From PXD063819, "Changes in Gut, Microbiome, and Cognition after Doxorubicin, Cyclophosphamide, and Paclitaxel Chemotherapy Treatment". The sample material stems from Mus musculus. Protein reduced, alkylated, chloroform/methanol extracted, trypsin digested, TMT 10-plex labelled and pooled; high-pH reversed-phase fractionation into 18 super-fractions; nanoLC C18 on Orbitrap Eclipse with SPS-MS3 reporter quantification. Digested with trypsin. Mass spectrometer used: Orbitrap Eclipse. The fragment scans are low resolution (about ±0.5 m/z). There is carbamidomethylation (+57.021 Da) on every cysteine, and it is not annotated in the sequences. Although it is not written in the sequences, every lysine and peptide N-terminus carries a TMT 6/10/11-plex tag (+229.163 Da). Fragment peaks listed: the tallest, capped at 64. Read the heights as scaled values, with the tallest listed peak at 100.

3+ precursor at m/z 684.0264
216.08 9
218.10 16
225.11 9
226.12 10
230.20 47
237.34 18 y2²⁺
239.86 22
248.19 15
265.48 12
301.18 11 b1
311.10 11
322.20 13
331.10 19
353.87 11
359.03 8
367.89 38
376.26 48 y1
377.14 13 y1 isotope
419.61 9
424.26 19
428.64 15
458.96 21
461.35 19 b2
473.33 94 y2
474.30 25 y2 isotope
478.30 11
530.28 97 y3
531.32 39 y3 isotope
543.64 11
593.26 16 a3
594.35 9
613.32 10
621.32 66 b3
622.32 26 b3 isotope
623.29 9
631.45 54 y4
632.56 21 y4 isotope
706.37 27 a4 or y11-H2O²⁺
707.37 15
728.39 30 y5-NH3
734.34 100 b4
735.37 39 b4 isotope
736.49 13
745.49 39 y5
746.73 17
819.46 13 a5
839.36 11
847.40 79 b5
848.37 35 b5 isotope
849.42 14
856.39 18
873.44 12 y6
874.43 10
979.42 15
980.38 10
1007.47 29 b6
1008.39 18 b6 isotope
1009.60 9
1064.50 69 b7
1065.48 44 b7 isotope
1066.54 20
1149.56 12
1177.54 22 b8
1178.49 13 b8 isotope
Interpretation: ACCLLCGLQNTGPK
Posterior probability: 99%
Competing matches: none found
Calculated mass: 2049.0575 Da
Error: -0.1 ppm
Share of listed intensity explained: 68%
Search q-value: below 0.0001
Protein: Solute carrier family 5 member 4B (Slc5a4b, Q91ZP4)
Protein's organism: Mus musculus
Precursor neutral mass: 2049.057 Da